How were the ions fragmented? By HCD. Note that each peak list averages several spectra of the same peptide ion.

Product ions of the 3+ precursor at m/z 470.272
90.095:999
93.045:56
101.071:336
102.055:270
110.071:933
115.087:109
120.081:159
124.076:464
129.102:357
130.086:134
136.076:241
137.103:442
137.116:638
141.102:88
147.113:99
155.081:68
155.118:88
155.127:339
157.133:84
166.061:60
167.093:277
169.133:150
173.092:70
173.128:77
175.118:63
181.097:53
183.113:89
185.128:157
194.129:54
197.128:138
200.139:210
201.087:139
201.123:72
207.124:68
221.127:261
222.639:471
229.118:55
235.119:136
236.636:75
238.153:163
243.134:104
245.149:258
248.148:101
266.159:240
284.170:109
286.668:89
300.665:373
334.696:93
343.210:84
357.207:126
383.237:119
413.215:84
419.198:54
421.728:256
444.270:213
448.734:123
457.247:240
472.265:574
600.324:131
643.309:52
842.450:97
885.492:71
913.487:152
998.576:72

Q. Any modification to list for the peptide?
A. Yes, a heavy SILAC label on R2 and a heavy SILAC label on K12.

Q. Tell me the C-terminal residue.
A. Lysine, K.

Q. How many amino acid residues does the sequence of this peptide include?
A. Residues: 12.

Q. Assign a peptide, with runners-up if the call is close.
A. AR[Label:13C(6)15N(4)]PHQLEAIVEK[Label:13C(6)15N(2)] (prob. 99%)

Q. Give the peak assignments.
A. 101.071 is imm Q, 102.055 is imm E, 110.071 is imm H, 137.116 is y(1)-H2O, 155.127 is y(1), 221.127 is b(2)-NH3, 236.636 is b(4)²⁺, 238.153 is b(2), 266.159 is y(2)-H2O, 284.170 is y(2), 300.665 is b(5)²⁺, 357.207 is b(6)²⁺, 383.237 is y(3), 413.215 is b(7)-NH3²⁺, 421.728 is b(7)²⁺, 444.270 is a(4), 448.734 is b(8)-NH3²⁺, 457.247 is b(8)²⁺, 472.265 is b(4), 600.324 is b(5), 842.450 is b(7), 885.492 is a(8), 913.487 is b(8)

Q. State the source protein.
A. Exodeoxyribonuclease III (xthA, P09030), residues 13 to 24.

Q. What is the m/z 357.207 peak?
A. mz=357.207; ion=b(6)²⁺; description=the first 6 residues (ARPHQL), charge 2+

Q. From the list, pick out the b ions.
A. b2, b4, b5, b6, b7 and b8.

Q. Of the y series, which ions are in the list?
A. y1, y2 and y3.